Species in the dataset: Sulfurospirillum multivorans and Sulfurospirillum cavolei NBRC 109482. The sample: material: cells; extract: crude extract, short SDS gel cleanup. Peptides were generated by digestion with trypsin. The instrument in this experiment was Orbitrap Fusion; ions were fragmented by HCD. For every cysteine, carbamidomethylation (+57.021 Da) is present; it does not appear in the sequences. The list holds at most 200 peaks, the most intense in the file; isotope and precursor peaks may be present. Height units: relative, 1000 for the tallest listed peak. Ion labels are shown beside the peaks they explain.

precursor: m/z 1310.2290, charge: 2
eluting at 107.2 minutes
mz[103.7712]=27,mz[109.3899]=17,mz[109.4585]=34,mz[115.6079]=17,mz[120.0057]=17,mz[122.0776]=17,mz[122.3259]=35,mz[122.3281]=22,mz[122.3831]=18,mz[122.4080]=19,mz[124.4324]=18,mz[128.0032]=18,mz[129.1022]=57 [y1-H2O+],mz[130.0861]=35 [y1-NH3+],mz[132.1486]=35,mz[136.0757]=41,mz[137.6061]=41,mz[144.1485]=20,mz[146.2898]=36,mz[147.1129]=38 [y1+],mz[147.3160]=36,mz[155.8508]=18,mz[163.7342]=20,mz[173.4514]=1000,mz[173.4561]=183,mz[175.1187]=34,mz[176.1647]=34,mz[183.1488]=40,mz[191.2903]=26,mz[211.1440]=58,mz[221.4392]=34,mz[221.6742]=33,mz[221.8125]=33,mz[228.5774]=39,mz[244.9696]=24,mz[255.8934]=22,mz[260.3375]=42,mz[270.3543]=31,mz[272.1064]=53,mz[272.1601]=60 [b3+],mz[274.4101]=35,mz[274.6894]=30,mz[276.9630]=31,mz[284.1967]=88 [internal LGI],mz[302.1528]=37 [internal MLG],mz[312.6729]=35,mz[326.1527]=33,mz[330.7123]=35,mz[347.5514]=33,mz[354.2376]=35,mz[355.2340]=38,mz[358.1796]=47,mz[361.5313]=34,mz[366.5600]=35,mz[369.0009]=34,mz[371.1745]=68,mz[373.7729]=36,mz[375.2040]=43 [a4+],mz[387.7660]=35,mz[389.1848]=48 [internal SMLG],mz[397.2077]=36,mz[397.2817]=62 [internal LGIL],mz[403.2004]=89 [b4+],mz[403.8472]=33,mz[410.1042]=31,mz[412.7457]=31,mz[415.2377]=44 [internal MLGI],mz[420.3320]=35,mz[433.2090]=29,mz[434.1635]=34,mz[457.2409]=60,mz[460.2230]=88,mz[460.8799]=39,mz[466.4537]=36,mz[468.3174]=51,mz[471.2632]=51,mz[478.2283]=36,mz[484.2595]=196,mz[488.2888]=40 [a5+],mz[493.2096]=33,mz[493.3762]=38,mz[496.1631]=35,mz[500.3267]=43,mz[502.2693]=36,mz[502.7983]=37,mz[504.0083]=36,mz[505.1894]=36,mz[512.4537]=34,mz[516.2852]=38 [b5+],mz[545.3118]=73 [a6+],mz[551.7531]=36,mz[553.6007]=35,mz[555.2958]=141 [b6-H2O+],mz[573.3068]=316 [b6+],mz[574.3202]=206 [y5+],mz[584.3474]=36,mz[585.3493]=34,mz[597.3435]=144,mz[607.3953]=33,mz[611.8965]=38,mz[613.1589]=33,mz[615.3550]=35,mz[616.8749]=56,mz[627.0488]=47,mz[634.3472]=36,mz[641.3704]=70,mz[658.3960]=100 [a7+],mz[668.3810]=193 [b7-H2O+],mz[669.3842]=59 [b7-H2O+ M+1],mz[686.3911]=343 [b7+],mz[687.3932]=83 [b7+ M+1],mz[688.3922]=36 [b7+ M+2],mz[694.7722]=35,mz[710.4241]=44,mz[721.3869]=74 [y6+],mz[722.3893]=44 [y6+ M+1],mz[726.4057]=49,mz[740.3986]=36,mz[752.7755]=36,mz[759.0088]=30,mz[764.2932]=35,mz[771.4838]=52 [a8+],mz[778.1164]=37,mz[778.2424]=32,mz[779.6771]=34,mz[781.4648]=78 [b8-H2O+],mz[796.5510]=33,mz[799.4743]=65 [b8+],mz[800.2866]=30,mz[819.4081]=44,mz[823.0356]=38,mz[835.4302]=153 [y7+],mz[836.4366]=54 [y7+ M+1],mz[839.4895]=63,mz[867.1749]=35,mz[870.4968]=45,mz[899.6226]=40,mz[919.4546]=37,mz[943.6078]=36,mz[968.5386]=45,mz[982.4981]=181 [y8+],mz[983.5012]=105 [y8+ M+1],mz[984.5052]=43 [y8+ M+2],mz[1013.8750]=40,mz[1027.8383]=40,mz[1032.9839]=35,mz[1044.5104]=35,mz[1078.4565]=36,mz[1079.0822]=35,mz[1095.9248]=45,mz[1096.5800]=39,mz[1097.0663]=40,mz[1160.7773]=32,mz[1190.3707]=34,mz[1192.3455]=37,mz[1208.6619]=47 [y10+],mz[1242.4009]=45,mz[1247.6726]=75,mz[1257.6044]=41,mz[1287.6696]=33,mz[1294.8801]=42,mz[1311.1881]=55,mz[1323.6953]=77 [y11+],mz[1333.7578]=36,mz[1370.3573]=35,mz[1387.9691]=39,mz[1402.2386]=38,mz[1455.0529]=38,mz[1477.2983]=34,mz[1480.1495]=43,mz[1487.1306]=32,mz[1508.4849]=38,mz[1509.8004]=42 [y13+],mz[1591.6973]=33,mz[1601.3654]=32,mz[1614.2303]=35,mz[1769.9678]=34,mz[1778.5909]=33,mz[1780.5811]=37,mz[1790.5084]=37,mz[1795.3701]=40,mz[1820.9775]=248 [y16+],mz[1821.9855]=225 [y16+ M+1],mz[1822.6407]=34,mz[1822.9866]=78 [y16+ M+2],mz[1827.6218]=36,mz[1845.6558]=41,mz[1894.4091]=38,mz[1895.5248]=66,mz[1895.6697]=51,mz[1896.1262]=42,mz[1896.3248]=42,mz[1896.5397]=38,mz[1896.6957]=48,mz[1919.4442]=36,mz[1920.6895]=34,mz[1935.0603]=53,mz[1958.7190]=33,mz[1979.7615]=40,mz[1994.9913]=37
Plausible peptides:
1. IASMLGILPITSVDLIFNFPTQTK (confidence 0.99)
Calculated mass: 2618.4393 Da
Mass error: +1.6 ppm
Explained intensity: 34%
Bonds covered: 14 of 23
Protein: Oxygen-independent coproporphyrinogen III oxidase (SMUL_0352, A0AA86AJE9)
Taxon: Sulfurospirillum multivorans
Stretches of unproven order: I1-S3, P9-T11, S12-V13, P20-T23